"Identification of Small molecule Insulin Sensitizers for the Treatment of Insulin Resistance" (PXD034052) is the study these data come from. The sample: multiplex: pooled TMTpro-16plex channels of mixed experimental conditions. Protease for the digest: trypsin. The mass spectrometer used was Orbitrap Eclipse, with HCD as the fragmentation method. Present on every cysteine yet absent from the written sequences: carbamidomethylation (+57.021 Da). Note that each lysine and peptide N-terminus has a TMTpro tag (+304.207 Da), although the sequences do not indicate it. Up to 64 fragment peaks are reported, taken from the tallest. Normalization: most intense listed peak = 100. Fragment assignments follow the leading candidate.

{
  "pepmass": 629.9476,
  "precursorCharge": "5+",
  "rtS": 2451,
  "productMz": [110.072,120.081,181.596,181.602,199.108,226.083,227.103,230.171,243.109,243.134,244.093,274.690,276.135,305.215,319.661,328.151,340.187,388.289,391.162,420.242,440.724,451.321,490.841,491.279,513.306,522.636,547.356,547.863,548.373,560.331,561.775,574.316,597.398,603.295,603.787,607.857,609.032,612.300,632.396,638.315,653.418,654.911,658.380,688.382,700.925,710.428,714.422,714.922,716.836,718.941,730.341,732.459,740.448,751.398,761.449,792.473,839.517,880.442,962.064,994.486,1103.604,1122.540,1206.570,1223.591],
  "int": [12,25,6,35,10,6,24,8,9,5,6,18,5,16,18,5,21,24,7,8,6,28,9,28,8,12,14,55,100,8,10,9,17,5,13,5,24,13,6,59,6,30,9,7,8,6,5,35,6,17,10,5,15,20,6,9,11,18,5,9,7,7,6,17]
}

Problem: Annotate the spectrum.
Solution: 451.321 [y1 +K], 548.373 [y2 +P], 274.690 [y2++], 490.841 [y3++ +K], 547.863 [y4++ +N], 597.398 [y5++ +V], 654.911 [y6++ +D], 718.941 [y7++ +Q], 792.473 [y8++ +F], 962.064 [y11++ +PEL], 420.242 [b1 +D], 491.279 [b2 +A], 638.315 [b3 +M[Oxidation]], 751.398 [b4 +L], 880.442 [b5 +E], 994.486 [b6 +N], 1122.540 [b7 +Q], 1223.591 [b8 +T], 710.428 [y7-NH3++], 574.316 [b3-CH4SO], 1206.570 [b8-NH3], 199.108 [internal TP], 226.083 [internal EN-H2O], 227.103 [internal PE], 243.109 [internal NQ], 243.134 [internal LE], 244.093 [internal EN], 276.135 [internal FQ], 328.151 [internal TPE], 340.187 [internal PEL], 391.162 [internal FQD], 547.356 [internal NK], 730.341 [internal PELFQD], 761.449 [internal DVNK], 120.081 [immonium F], 305.215 [cleaved tag]

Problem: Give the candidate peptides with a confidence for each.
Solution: DAM[Oxidation]LENQTPELFQDVNKPK (confidence 99%)

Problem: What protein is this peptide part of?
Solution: Fatty acid synthase (Fasn, P19096), residues 1970 to 1988.

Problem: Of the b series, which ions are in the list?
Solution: b1, b2, b3, b4, b5, b6, b7 and b8.